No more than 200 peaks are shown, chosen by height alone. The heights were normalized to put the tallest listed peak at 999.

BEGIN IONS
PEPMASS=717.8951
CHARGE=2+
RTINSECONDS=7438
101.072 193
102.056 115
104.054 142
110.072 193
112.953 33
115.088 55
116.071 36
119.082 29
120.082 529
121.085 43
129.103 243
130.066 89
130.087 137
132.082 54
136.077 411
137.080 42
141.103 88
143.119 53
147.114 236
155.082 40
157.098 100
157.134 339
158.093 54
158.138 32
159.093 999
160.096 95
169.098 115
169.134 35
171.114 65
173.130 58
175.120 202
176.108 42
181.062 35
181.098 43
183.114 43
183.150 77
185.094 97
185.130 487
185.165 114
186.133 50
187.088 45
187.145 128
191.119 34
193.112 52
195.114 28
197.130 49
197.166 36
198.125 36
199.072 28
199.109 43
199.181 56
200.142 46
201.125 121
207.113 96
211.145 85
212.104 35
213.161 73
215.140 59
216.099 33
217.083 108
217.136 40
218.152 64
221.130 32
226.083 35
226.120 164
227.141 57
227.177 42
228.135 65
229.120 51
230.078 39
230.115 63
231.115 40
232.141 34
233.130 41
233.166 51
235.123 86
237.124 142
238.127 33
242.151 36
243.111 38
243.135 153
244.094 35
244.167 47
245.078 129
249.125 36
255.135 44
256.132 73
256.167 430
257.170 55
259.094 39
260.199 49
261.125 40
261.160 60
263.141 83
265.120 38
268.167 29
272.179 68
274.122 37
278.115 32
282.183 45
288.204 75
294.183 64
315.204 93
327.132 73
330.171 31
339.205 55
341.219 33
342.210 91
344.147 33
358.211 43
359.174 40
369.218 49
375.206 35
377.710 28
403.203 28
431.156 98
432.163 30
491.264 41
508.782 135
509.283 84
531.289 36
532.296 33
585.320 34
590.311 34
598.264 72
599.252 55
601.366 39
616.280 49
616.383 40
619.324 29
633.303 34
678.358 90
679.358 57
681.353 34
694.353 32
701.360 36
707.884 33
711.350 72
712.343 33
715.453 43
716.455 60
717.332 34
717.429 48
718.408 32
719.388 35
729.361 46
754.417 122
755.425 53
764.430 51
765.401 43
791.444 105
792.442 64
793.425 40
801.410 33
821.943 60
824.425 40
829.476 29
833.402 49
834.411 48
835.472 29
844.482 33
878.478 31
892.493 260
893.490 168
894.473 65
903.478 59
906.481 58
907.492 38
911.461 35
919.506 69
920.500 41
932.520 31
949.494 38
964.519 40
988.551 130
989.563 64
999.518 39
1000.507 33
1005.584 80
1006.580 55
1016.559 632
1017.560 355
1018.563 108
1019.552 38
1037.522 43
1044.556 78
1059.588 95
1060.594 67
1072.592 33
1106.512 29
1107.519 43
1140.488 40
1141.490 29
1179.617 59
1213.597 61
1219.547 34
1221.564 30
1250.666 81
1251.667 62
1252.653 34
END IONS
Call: AIAYPQLFNELR (confidence 0.99)
PTMs: none
Molecular formula: C67H103N17O18
Calculated monoisotopic mass: 1433.7667 Da
Mass error: +6.2 ppm
Share of listed intensity explained: 32%
Bond coverage: 9 of 11
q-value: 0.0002
From protein: Pyruvate kinase (CDC19, P46614)
Protein's organism: Candida albicans
Measured neutral mass: 1433.776 Da
Matched peaks: imm(Q) at 101.072 | imm(E) at 102.056 | imm(F) at 120.082 | imm(F) isotope at 121.085 | imm(Y) at 136.077 | imm(Y) isotope at 137.080 | a(2) at 157.134 | y(1)-17 at 158.093 | a(2) isotope at 158.138 | y(1) at 175.120 | b(2) at 185.130 | b(2) isotope at 186.133 | b(3) at 256.167 | b(3) isotope at 257.170 | y(2) at 288.204 | int. PQL at 339.205 | int. LFN at 375.206 | y(8)^2+ at 508.782 | y(8)^2+ isotope at 509.283 | y(4) at 531.289 | y(9)^2+ at 590.311 | y(5) at 678.358 | y(5) isotope at 679.358 | int. PQLFNE at 729.361 | y(6) at 791.444 | y(6) isotope at 792.442 | y(7) at 919.506 | y(8) at 1016.559 | y(8) isotope at 1017.560 | y(8) 2nd isotope at 1018.563 | y(9) at 1179.617 | y(10) at 1250.666 | y(10) isotope at 1251.667

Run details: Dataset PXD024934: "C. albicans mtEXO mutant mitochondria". Species of origin: Candida albicans. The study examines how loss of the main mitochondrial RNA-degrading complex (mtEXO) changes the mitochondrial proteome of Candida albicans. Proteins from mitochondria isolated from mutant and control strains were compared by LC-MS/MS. Experimental condition: material: isolated mitochondria; extract: FASP trypsin digest. The digesting enzyme was trypsin. Acquisition: HCD on LTQ Orbitrap Elite.